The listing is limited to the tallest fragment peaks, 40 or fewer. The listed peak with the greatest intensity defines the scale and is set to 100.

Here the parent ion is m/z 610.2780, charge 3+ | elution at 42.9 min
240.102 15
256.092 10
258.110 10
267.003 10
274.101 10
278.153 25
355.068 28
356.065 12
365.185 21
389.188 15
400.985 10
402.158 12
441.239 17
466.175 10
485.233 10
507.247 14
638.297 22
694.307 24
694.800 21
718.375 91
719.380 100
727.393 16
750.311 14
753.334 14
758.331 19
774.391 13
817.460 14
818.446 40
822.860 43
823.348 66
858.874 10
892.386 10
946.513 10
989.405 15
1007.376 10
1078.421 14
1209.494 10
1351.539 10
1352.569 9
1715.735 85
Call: LAEQAERYDDMAASMK
Probability: 95%
Elemental formula: C75H121N21O28S2
Share of listed intensity explained: 28%
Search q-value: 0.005
Peak annotations:
1715.735 y(15)
822.860 y(14)^2
278.153 y(2)
694.307 y(12)^2
638.297 y(6)
365.185 y(3)
758.331 y(13)^2
753.334 y(7)

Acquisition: The analysed material came from Oncorhynchus mykiss. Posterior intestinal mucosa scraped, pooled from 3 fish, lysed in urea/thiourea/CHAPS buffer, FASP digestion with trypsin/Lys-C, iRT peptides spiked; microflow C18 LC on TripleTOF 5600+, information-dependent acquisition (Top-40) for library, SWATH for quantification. Experimental condition: material: posterior intestinal mucosa; treatment: Yersinia ruckeri biotype 1 (CSF007-82) bath exposure; time: 3 days post exposure; extract: FASP tryptic digest. Protease used: trypsin. The data come from TripleTOF 5600.